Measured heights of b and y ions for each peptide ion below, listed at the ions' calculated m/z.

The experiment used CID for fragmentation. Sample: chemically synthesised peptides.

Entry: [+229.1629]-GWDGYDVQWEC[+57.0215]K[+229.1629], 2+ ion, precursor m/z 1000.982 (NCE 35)
287.192	1	b1
376.276	7	y1
473.271	7	b2
536.306	18	y2
588.298	81	b3
645.319	5	b4
665.349	10	y3
808.383	7	b5
851.428	21	y4
857.890	1	y11++
923.410	74	b6
979.487	25	y5
1022.478	10	b7
1078.555	60	y6
1150.537	18	b8
1193.582	11	y7
1336.616	8	b9
1356.646	5	y8
1413.667	100	y9
1465.659	15	b10
1528.694	8	y10
1625.689	3	b11
1714.773	2	y11

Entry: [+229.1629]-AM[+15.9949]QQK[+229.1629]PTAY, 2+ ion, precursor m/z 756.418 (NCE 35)
253.118	1	y2
301.207	24	b1
448.243	6	b2
451.219	20	y4
531.312	80	b5++
576.301	15	b3
579.839	4	b6++
606.318	2	y8++
630.363	43	b7++
665.881	100	b8++
704.360	11	b4
808.477	26	y5
936.535	12	y6
1061.618	20	b5
1064.594	11	y7
1211.629	8	y8

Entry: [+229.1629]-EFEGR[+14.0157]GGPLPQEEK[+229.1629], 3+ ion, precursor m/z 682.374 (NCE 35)
359.213	11	b1
376.276	22	y1
381.713	1	y4++
430.240	33	y5++
431.735	10	b5++
460.245	7	b6++
486.782	4	y6++
488.756	4	b7++
505.318	27	y2
506.281	14	b2
537.282	10	b8++
593.825	36	b9++
634.361	38	y3
635.324	47	b3
642.351	7	b10++
677.388	2	y10++
692.345	10	b4
706.380	92	b11++
762.419	14	y4
770.420	35	y12++
835.423	31	b13++
843.954	47	y13++
859.472	100	y5
972.556	3	y6
976.505	3	b7
1069.609	2	y7
1126.631	5	y8
1183.652	12	y9
1186.642	17	b9
1540.796	1	b12
1669.838	1	b13

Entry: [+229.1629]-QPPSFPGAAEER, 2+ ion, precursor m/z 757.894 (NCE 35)
304.162	6	y2
358.229	33	b1
455.282	2	b2
530.757	2	y10++
579.283	19	y11++
632.300	2	y6
639.366	3	b4
729.353	18	y7
786.435	6	b5
876.421	3	y8
940.509	2	b7
963.453	5	y9
1011.546	2	b8
1060.506	8	y10
1082.583	2	b9
1157.559	100	y11
1211.626	10	b10
1340.668	6	b11

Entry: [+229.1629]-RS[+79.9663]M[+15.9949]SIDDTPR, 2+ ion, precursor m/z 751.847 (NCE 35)
272.172	21	y2
373.219	100	y3
386.271	12	b1
402.198	1	y7++
488.246	72	y4
508.228	1	b6++
565.741	2	b7++
603.273	6	y5
616.265	4	b8++
664.791	3	b9++
700.305	4	b3
716.357	8	y6
803.389	5	y7
900.421	3	b5
950.425	5	y8
1015.448	56	b6
1117.423	4	y9
1130.475	72	b7
1231.523	4	b8
1328.575	1	b9

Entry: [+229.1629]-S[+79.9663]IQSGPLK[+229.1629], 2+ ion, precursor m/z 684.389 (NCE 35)
376.276	67	y1
397.169	31	b1
429.766	2	y6++
489.360	4	y2
510.253	3	b2
586.413	55	y3
638.311	54	b3
643.434	100	y4
725.343	6	b4
730.466	89	y5
782.365	9	b5
858.525	52	y6
971.609	66	y7
992.502	28	b7

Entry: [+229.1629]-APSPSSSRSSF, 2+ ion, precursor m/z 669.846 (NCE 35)
253.118	1	y2
301.207	34	b1
398.260	1	b2
427.704	3	y8++
485.292	14	b3
496.251	1	y4
500.275	18	b8++
519.746	2	y10++
543.791	5	b9++
583.283	1	y5
587.307	10	b10++
756.409	5	b6
757.348	3	y7
843.441	4	b7
854.400	11	y8
941.432	4	y9
1038.485	100	y10

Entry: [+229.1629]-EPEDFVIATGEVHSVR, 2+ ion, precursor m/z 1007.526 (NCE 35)
359.213	33	b1
361.219	2	y3
456.266	1	b2
498.278	5	y4
585.308	11	b3
597.347	20	y5
700.335	97	b4
726.389	3	y6
783.411	13	y7
827.420	4	b13++
828.423	6	y15++
847.404	20	b5
870.936	5	b14++
884.458	21	y8
920.470	5	b15++
946.472	28	b6
955.496	39	y9
1059.556	24	b7
1068.580	37	y10
1130.593	13	b8
1167.648	15	y11
1231.641	4	b9
1288.662	1	b10
1314.716	100	y12
1417.705	14	b11
1429.743	13	y13
1516.773	8	b12
1558.786	2	y14
1653.832	3	b13
1655.839	70	y15
1740.864	1	b14
1839.933	5	b15

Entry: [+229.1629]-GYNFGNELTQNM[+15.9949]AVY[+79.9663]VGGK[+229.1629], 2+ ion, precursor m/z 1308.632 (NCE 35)
376.276	18	y1
433.297	16	y2
450.255	9	b2
490.319	59	y3
564.298	17	b3
589.387	35	y4
632.304	1	y9++
711.366	23	b4
746.857	4	y11++
768.388	19	b5
803.399	5	y12++
832.417	100	y5
867.920	5	y13++
882.431	42	b6
924.942	8	y14++
931.485	31	y6
953.453	5	y15++
1002.522	61	y7
1011.473	85	b7
1026.987	6	y16++
1084.008	4	y17++
1124.557	93	b8
1149.558	19	y8
1165.540	29	y18++
1225.605	74	b9
1263.601	71	y9
1353.664	57	b10
1391.659	7	y10
1467.707	51	b11
1492.707	43	y11
1605.791	23	y12
1614.742	23	b12
1685.779	15	b13
1734.833	10	y13
1784.848	55	b14
1848.876	4	y14
1905.898	13	y15